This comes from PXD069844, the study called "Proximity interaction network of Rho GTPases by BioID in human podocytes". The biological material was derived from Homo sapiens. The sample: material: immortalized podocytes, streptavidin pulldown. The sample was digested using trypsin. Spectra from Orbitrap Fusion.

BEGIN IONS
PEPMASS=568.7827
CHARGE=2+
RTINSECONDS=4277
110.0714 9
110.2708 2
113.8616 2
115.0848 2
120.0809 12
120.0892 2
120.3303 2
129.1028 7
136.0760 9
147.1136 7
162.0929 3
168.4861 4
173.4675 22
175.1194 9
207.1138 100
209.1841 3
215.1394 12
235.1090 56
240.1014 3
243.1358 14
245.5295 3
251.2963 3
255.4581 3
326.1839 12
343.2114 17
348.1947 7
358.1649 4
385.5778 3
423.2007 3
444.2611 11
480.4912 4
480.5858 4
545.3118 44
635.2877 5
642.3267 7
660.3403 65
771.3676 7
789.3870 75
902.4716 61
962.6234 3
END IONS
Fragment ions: 175.12 is y1 | 343.21 is y3 | 444.26 is y4 | 545.31 is y5 | 660.34 is y6 | 789.39 is y7 | 902.47 is y8 | 235.11 is b2 | 348.19 is b3 | 326.18 is y3-NH3 | 642.33 is y6-H2O | 771.37 is y7-H2O | 207.11 is a2 | 215.14 is int. LE-CO | 243.14 is int. LE | 358.16 is int. LED | 120.08 is immonium F
Proposed peptide: SFLEDTTPAR
Probability correct: 99%
Theoretical neutral mass: 1135.5510 Da
Explained intensity: 83%
Bonds covered: 7 of 9
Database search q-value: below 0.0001
Measured neutral mass: 1135.551 Da
Residues the ladder does not order: S1-F2, P8-A9